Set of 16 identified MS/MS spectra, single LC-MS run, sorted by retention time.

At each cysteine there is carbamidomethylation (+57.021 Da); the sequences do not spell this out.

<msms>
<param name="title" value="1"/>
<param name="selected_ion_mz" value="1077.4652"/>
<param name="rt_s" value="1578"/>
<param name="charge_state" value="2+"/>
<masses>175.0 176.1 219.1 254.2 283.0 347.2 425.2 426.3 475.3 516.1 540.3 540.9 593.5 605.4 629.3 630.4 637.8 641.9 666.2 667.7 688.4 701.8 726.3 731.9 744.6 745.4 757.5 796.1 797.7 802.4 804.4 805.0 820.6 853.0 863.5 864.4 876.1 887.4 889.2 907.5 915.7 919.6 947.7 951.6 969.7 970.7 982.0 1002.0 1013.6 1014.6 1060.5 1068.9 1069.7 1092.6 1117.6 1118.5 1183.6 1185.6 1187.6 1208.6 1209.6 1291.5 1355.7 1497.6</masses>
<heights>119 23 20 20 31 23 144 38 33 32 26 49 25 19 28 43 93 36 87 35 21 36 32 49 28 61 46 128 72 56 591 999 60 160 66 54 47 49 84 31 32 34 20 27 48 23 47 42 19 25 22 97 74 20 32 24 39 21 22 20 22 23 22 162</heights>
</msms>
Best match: NSDDDPRFDNDSVHDIHR (highly likely)
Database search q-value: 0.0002
Source protein: Alpha-glucosidase (MSMEI_4579, I7GCQ5)
Location: 227-244
Species: Mycolicibacterium smegmatis
Neutral mass: 2152.916 Da
Identified fragments:
804.4 → y13++
853.0 → y14-H2O++
425.2 → y3
175.0 → y1
863.5 → y7
426.3 → y3 13C
540.3 → y4
1291.5 → b11
1092.6 → y9

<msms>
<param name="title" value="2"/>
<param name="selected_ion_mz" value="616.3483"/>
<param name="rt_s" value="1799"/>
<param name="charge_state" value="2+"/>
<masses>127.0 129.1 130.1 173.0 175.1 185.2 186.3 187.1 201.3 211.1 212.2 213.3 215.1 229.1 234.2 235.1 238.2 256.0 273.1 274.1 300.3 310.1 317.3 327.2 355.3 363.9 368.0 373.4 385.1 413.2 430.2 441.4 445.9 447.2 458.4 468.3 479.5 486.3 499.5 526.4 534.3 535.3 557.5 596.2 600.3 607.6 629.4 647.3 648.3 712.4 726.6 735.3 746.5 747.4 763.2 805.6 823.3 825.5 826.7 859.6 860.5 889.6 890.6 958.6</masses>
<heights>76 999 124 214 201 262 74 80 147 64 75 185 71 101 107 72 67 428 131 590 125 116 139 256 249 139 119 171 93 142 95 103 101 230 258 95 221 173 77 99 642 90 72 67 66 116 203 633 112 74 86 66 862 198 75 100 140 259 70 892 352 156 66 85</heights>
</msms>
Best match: GDTVLVISGKDK (almost certain)
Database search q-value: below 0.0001
Source protein: Large ribosomal subunit protein uL24 (rplX, A0QSG0)
Location: 6-17
Species: Mycolicibacterium smegmatis
Neutral mass: 1230.682 Da
Identified fragments:
129.1 → y1-H2O
859.6 → y8
746.5 → y7
534.3 → y5
647.3 → y6
274.1 → b3
256.0 → b3-H2O
860.5 → y8 13C
447.2 → y4
173.0 → b2
629.4 → y6-H2O
747.4 → y7 13C
486.3 → b5
607.6 → prec-H2O++
648.3 → y6 13C
468.3 → b5-H2O
430.2 → y4-NH3 or y8++
535.3 → y5 13C
958.6 → y9

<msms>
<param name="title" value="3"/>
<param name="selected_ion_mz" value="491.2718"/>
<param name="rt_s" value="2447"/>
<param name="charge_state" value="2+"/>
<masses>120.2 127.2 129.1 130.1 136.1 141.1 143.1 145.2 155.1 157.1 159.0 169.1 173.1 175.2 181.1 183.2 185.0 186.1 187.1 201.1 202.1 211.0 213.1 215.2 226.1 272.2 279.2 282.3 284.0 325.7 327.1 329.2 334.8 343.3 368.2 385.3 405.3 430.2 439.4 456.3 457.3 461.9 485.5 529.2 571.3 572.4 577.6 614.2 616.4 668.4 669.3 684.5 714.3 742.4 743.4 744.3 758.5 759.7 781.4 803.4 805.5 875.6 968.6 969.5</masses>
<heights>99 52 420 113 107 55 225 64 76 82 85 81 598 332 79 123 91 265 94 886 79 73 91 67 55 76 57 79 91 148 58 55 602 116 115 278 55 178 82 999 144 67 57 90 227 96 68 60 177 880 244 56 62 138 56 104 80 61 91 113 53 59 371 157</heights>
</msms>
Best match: AELPDAPIR (almost certain)
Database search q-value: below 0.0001
Neutral mass: 980.529 Da
Identified fragments:
456.3 → y4
201.1 → b2
668.4 → y6
334.8 → y6++
173.1 → a2
175.2 → y1
385.3 → y3
669.3 → y6 13C
571.3 → y5
457.3 → y4 13C
183.2 → b2-H2O
368.2 → y3-NH3
572.4 → y5 13C
781.4 → y7
157.1 → y1-H2O

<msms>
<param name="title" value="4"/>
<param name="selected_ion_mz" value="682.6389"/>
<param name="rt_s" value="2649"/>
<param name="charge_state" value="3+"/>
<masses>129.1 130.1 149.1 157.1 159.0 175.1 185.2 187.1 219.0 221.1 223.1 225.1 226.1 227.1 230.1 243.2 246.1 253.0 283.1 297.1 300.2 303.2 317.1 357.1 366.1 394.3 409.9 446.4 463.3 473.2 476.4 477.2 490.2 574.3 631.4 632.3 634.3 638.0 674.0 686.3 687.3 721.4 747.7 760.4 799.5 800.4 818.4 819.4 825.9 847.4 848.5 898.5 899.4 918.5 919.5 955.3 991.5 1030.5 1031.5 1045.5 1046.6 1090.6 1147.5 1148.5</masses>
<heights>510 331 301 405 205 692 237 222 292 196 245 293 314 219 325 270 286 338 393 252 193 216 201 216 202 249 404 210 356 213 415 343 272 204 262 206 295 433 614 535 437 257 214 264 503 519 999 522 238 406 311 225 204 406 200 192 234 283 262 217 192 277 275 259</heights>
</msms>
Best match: M(+15.99)YDQPIHDPDPSASPGFR (highly likely)
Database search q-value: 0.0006
Source protein: HpcH/HpaI aldolase/citrate lyase family protein, putative (MSMEG_2667, A0QVR7)
Location: 1-18
Species: Mycolicibacterium smegmatis
Neutral mass: 2044.895 Da
Identified fragments:
818.4 → y8
175.1 → y1
819.4 → y8 13C
476.4 → y4
157.1 → y1-H2O
409.9 → y8++
283.1 → a2
634.3 → y6
1030.5 → y10
721.4 → y7

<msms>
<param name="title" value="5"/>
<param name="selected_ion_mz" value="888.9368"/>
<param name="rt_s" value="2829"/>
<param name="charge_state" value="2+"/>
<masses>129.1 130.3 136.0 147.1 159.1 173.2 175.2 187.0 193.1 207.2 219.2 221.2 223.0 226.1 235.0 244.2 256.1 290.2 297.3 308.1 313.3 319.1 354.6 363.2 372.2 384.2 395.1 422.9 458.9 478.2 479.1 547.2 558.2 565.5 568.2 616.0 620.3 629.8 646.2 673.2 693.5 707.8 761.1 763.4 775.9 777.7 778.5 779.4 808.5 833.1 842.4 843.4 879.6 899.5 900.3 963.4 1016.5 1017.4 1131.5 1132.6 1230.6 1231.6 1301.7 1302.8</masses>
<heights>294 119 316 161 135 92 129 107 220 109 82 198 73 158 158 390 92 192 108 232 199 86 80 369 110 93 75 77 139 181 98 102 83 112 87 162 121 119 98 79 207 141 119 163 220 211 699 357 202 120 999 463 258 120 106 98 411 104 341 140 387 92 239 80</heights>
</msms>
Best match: YAQLAVDHADQLGGYR (almost certain)
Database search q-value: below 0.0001
Source protein: 1D-myo-inositol 2-acetamido-2-deoxy-alpha-D-glucopyranoside deacetylase (mshB, A0R2I7)
Location: 55-70
Species: Mycolicibacterium smegmatis
Neutral mass: 1775.859 Da
Identified fragments:
1016.5 → y9
1230.6 → y11
363.2 → b3
1131.5 → y10
879.6 → y8
1301.7 → y12
693.5 → y6
808.5 → y7
616.0 → y11++
235.0 → b2
1132.6 → y10 13C
175.2 → y1
565.5 → y5
207.2 → a2
1017.4 → y9 13C
547.2 → b5
1231.6 → y11 13C
1302.8 → y12 13C
395.1 → y3

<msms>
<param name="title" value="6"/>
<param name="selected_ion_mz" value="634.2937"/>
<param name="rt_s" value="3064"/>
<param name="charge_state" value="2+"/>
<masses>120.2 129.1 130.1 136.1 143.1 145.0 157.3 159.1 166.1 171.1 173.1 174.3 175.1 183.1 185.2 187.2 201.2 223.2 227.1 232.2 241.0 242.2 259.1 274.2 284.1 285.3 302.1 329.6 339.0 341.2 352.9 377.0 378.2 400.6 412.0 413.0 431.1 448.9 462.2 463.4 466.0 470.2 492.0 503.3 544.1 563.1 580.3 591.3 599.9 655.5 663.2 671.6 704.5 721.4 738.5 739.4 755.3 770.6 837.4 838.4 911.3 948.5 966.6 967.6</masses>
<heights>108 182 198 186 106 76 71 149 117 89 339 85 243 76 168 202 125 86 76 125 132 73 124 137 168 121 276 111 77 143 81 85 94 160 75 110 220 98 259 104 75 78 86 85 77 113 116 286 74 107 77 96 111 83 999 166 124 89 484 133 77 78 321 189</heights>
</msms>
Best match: DGEEVFETSVR (almost certain)
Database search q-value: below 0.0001
Source protein: Sulfate adenylyltransferase subunit 2 (cysD, I7GD91)
Location: 243-253
Species: Mycolicibacterium smegmatis
Neutral mass: 1266.573 Da
Identified fragments:
738.5 → y6
837.4 → y7
173.1 → b2
966.6 → y8
591.3 → y5
302.1 → b3
462.2 → y4
175.1 → y1
431.1 → b4
967.6 → y8 13C
284.1 → b3-H2O
739.4 → y6 13C
274.2 → y2
838.4 → y7 13C
120.2 → immonium F
463.4 → y4 13C
948.5 → y8-H2O
145.0 → a2

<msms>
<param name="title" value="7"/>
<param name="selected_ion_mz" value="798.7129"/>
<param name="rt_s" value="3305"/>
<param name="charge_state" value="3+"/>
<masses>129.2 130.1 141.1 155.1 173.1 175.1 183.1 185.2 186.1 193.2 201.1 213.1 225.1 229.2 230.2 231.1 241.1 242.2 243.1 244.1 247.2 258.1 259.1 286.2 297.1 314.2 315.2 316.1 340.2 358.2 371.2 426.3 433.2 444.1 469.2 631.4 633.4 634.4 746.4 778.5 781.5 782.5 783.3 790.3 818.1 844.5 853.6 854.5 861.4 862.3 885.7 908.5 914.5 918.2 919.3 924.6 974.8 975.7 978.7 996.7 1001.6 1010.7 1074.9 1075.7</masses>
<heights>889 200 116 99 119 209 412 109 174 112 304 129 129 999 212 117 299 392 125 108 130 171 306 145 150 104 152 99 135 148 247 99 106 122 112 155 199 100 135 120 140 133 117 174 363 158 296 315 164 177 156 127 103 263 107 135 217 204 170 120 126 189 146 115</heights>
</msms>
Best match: IKEFDIDAAM(+15.99)REQAAQGGAEEV (highly likely)
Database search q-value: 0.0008
Source protein: Thioredoxin (trx, A0QX15)
Location: 103-124
Species: Mycolicibacterium smegmatis
Neutral mass: 2393.117 Da
Identified fragments:
229.2 → y2-H2O
242.2 → b2
818.1 → b14++
853.6 → b15++
371.2 → b3
974.8 → b18++
633.4 → b5
186.1 → b3++
861.4 → b7
844.5 → b7-NH3 or b15-H2O++
358.2 → y3-H2O
1074.9 → b20++
746.4 → b6
247.2 → y2
914.5 → b8-H2O
634.4 → b5 13C

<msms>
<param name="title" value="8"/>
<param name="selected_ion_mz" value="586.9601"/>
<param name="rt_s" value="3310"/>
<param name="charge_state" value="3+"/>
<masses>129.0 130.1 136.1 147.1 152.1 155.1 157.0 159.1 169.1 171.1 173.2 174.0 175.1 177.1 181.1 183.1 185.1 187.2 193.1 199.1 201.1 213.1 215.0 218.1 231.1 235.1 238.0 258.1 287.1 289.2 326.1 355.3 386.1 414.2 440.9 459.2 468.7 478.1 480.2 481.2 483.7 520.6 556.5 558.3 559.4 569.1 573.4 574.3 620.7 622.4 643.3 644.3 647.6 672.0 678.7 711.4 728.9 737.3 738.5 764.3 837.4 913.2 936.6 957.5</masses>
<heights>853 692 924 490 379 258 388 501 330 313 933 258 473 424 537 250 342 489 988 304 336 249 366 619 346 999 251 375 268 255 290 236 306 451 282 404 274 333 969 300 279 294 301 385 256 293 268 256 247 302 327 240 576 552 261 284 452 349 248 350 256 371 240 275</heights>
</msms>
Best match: VGGGDPGGNPTLYDAIQK (highly likely)
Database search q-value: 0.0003
Source protein: Probable transcriptional regulatory protein MSMEG_2940/MSMEI_2866 (MSMEG_2940, A0QWH1)
Location: 38-55
Species: Mycolicibacterium smegmatis
Neutral mass: 1757.858 Da
Identified fragments:
136.1 → immonium Y
129.0 → a2 or y1-H2O
147.1 → y1
459.2 → y4
157.0 → b2
737.3 → y6
386.1 → b5
569.1 → a8
711.4 → b9

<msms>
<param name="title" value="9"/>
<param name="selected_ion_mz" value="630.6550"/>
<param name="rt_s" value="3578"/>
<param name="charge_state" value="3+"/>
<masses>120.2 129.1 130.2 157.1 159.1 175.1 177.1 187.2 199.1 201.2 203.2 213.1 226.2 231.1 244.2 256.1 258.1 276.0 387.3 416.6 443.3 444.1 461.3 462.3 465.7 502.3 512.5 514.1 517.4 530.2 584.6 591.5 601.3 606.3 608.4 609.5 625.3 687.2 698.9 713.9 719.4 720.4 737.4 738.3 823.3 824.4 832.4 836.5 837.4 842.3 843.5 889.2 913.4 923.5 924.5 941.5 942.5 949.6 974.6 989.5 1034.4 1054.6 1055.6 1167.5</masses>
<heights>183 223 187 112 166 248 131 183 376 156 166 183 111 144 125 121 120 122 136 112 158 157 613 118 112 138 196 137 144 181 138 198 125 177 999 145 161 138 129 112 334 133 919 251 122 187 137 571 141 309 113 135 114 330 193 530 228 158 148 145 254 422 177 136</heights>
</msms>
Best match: GFTSHPAGSVLVEFGQTR (almost certain)
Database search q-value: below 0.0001
Source protein: Ribonuclease PH (rph, A0R1W8)
Location: 21-38
Species: Mycolicibacterium smegmatis
Neutral mass: 1888.943 Da
Identified fragments:
608.4 → y5
737.4 → y6
461.3 → y4
836.5 → y7
941.5 → b10
1054.6 → b11
719.4 → y6-H2O
923.5 → b10-H2O
842.3 → b9
738.3 → y6 13C
175.1 → y1
942.5 → b10 13C
924.5 → b10-H2O 13C
824.4 → b9-H2O
187.2 → b2-H2O
120.2 → immonium F
530.2 → b5
1055.6 → b11 13C
443.3 → y4-H2O
949.6 → y8
609.5 → y5 13C
837.4 → y7 13C
502.3 → a5
720.4 → y6-H2O 13C
177.1 → a2
462.3 → y4 13C
157.1 → y1-H2O

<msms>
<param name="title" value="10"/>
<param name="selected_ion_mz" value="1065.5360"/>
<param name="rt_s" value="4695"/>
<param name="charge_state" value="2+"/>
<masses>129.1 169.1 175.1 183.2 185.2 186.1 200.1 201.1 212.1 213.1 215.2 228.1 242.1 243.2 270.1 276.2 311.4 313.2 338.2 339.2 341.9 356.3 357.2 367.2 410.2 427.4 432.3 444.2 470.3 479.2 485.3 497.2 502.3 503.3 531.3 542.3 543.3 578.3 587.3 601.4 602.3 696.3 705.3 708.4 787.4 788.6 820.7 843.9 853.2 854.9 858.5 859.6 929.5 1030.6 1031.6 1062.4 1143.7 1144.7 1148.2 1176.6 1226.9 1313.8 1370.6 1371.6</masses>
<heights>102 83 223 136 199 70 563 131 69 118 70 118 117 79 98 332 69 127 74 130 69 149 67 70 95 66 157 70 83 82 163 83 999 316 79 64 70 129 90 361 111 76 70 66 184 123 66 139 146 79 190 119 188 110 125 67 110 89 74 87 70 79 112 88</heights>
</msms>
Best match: AQLNPATGSM(+15.99)LTAAWVPETR (almost certain)
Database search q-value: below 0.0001
Neutral mass: 2129.057 Da
Identified fragments:
502.3 → y4
200.1 → b2
601.4 → y5
276.2 → y2
503.3 → y4 13C
175.1 → y1
858.5 → y7
929.5 → y8
787.4 → y6
485.3 → y4-NH3
183.2 → b2-NH3
578.3 → b6-NH3
313.2 → b3
859.6 → y7 13C
602.3 → y5 13C
1143.7 → y10
1030.6 → y9
410.2 → b4-NH3
1144.7 → y10 13C
696.3 → b7
427.4 → b4

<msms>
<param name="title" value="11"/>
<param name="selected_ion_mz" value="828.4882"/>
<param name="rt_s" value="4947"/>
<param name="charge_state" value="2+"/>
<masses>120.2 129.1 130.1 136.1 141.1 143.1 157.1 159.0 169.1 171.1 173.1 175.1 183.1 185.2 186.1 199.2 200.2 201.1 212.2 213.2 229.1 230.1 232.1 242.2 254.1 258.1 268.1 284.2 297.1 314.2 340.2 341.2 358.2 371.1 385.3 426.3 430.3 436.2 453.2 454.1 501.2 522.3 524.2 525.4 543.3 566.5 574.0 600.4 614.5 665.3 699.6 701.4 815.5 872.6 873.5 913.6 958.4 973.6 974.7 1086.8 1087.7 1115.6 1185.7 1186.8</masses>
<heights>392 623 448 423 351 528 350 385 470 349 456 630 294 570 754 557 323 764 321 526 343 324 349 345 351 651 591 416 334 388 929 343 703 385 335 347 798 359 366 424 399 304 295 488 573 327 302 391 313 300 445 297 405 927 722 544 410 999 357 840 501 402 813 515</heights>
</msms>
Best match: GQATIVLTGGGTGIGLLK (almost certain)
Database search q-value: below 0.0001
Source protein: 6-phosphogluconolactonase (pgl, A0QWX6)
Location: 35-52
Species: Mycolicibacterium smegmatis
Neutral mass: 1654.962 Da
Identified fragments:
973.6 → y11
872.6 → y10
1086.8 → y12
1185.7 → y13
430.3 → y4
186.1 → b2
358.2 → b4
129.1 → y1-H2O
543.3 → y5
1186.8 → y13 13C
1087.7 → y12 13C
525.4 → y5-H2O
815.5 → y9
600.4 → y6
453.2 → b5-H2O
974.7 → y11 13C
242.2 → y2-H2O
229.1 → a3
701.4 → y7

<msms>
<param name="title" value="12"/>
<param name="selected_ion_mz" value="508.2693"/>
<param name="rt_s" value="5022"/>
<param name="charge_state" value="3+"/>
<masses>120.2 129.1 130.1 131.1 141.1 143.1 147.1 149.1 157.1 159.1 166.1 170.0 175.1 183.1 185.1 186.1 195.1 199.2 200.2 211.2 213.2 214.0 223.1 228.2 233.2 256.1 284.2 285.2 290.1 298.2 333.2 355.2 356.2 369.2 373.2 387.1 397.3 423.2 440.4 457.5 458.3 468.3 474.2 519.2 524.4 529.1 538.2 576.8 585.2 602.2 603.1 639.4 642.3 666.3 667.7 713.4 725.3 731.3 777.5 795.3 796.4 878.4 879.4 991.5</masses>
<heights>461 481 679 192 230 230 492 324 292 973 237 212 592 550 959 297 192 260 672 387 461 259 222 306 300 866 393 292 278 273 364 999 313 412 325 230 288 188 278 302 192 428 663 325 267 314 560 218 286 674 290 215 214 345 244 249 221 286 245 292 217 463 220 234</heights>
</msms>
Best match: VLAAILFEQTM(+15.99)DR (almost certain)
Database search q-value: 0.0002
Source protein: Fructose-bisphosphate aldolase class 1 (MSMEG_3507, A0QY23)
Location: 69-81
Species: Mycolicibacterium smegmatis
Neutral mass: 1521.786 Da
Identified fragments:
355.2 → b4
256.1 → a3
175.1 → y1
538.2 → y4
120.2 → immonium F
213.2 → b2
468.3 → b5
284.2 → b3
666.3 → y5
356.2 → b4 13C
795.3 → y6
157.1 → y1-H2O
585.2 → y9++
440.4 → a5
290.1 → y2
195.1 → b2-H2O

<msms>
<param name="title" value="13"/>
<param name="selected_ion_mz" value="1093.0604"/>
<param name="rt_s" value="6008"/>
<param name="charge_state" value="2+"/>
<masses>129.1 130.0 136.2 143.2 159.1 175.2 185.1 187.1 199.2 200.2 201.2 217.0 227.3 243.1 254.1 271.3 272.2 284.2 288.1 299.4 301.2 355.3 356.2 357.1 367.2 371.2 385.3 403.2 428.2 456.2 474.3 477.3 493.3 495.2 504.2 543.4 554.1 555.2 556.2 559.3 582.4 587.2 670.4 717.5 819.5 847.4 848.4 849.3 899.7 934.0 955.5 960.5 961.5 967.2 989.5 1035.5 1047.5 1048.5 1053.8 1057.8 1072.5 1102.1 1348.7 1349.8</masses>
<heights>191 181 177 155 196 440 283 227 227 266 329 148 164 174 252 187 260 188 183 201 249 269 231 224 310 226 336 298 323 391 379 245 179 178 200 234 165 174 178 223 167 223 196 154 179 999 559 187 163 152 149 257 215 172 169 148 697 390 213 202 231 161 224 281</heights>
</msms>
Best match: STTLALSYSTISLPSWSAGSR (highly likely)
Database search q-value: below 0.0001
Neutral mass: 2184.106 Da
Identified fragments:
847.4 → y8
1047.5 → y10
848.4 → y8 13C
175.2 → y1
456.2 → b5-H2O
1048.5 → y10 13C
474.3 → b5
385.3 → b4-H2O
403.2 → b4
272.2 → b3-H2O
960.5 → y9
301.2 → y3-H2O
477.3 → y5
1348.7 → y13
559.3 → a6
587.2 → b6
159.1 → immonium W
819.5 → b8-H2O
136.2 → immonium Y

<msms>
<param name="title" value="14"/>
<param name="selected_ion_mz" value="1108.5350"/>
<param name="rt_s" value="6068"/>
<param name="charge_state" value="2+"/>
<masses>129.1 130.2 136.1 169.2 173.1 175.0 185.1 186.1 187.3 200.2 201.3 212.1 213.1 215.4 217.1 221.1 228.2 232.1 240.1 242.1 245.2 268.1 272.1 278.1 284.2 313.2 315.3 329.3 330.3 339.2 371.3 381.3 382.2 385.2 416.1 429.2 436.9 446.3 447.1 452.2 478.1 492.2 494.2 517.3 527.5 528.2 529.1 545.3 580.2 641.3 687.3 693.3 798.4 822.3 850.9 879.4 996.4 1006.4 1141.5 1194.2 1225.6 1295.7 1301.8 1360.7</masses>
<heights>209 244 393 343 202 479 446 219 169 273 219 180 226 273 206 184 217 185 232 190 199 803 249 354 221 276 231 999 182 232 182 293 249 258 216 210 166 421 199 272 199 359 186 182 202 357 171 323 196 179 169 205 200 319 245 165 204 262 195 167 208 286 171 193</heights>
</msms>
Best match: YNPAVIAQAFATM(+15.99)GCLYPGR (highly likely)
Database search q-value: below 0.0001
Source protein: F420-dependent glucose-6-phosphate dehydrogenase (fgd, A0QQJ4)
Location: 81-100
Species: Mycolicibacterium smegmatis
Neutral mass: 2215.055 Da
Identified fragments:
329.3 → y3
175.0 → y1
446.3 → b4
492.2 → y4
528.2 → b5-NH3
278.1 → b2
545.3 → b5
822.3 → y7
429.2 → b4-NH3
1141.5 → y10
232.1 → y2
517.3 → a5
641.3 → b6-NH3

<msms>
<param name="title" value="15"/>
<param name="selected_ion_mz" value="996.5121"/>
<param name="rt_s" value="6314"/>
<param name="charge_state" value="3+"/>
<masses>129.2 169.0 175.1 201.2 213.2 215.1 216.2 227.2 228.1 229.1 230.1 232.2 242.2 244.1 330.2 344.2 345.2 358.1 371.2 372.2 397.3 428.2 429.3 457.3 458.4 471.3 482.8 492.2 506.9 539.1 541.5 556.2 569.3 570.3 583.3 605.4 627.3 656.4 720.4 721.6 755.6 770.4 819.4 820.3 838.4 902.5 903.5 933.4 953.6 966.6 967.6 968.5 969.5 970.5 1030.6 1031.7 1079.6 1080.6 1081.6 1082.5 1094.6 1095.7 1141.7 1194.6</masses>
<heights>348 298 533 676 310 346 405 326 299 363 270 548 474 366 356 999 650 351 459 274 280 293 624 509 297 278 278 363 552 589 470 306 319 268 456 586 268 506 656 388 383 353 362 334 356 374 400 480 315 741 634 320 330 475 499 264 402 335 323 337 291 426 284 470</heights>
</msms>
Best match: IDDIIVFHQLTQDEIIQM(+15.99)VDLM(+15.99)IGR (almost certain)
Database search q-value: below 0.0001
Source protein: ATP-dependent Clp protease ATP-binding subunit ClpC1 (clpC1, A0R574)
Location: 713-737
Species: Mycolicibacterium smegmatis
Neutral mass: 2986.514 Da
Identified fragments:
344.2 → b3
966.6 → y8
201.2 → a2
720.4 → y6
345.2 → y3
605.4 → y5
232.2 → y2
175.1 → y1
457.3 → b4
1194.6 → b10
541.5 → b9++
721.6 → y6 13C
229.1 → b2
492.2 → y4
819.4 → y7
953.6 → b8
1094.6 → y9

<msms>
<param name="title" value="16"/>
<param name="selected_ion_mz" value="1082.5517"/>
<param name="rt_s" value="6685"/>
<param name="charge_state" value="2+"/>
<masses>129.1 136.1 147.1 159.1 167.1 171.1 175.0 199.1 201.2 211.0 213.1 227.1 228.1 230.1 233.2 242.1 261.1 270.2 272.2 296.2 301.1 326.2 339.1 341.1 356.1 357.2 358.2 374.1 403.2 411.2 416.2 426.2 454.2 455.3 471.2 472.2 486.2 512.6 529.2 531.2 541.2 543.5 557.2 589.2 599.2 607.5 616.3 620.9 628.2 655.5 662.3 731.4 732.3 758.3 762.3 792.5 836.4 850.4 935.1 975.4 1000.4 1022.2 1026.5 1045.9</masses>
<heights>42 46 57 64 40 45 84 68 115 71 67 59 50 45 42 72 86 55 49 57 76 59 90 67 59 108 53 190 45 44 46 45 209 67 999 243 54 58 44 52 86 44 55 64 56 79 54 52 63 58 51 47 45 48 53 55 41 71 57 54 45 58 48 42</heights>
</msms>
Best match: IIVQSLFADEFGLPYPPGSN (highly likely)
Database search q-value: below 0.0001
Source protein: FAD-dependent pyridine nucleotide-disulfide oxidoreductase (MSMEI_0652, I7FDY6)
Location: 294-313
Species: Mycolicibacterium smegmatis
Neutral mass: 2163.089 Da
Identified fragments:
471.2 → y5
472.2 → y5 13C
454.2 → b4
374.1 → y4
357.2 → y4-NH3
541.2 → b5
199.1 → a2
455.3 → b4 13C
326.2 → b3
227.1 → b2
356.1 → y4-H2O
616.3 → y6-H2O
731.4 → y7
136.1 → immonium Y
426.2 → a4

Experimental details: Sample: Mycolicibacterium smegmatis. The sample was digested using trypsin. Tandem mass spectra were obtained on Orbitrap Fusion. Expect fragment mass errors of up to 0.5 m/z.